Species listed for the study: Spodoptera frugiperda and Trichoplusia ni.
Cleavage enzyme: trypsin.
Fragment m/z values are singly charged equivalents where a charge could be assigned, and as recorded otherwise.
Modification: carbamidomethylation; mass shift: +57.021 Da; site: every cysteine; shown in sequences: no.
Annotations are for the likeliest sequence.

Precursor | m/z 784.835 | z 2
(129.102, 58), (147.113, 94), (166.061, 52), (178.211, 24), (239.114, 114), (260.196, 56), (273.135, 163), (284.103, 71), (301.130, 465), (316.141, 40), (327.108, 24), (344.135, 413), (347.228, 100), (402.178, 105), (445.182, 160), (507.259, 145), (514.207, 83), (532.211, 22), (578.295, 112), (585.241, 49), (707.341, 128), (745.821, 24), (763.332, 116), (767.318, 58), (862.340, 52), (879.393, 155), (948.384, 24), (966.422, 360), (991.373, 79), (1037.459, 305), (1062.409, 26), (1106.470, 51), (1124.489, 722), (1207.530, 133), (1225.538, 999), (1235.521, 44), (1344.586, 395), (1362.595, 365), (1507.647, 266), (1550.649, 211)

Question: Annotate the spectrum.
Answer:
  147.113 y1 +K
  260.196 y2 +L
  347.228 y3 +S
  507.259 y4 +C
  578.295 y5 +A
  707.341 y6 +E
  879.393 y8 +GD
  966.422 y9 +S
  1037.459 y10 +A
  1124.489 y11 +S
  1225.538 y12 +T
  1362.595 y13 +H
  344.135 b2 +(+43.01)-YH
  445.182 b3 +T
  532.211 b4 +S
  862.340 b8
  991.373 b9 +E
  1062.409 b10 +A
  129.102 y1-H2O
  1106.470 y11-H2O
  1207.530 y12-H2O
  1344.586 y13-H2O
  514.207 b4-H2O
  585.241 b5-H2O
  316.141 a2
  239.114 internal-HT

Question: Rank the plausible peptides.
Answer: (+43.01)-YHTSASGDEACSLK
How sure: highly likely

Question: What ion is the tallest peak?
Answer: m/z 1225.538 is identified as y12, representing the last 12 residues (TSASGDEACSLK), charge 1+.

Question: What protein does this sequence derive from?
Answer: Heat shock protein 83 (A0A6M3Z4U2, Spodoptera frugiperda), residues 451 to 464 (shared; other genes: 3).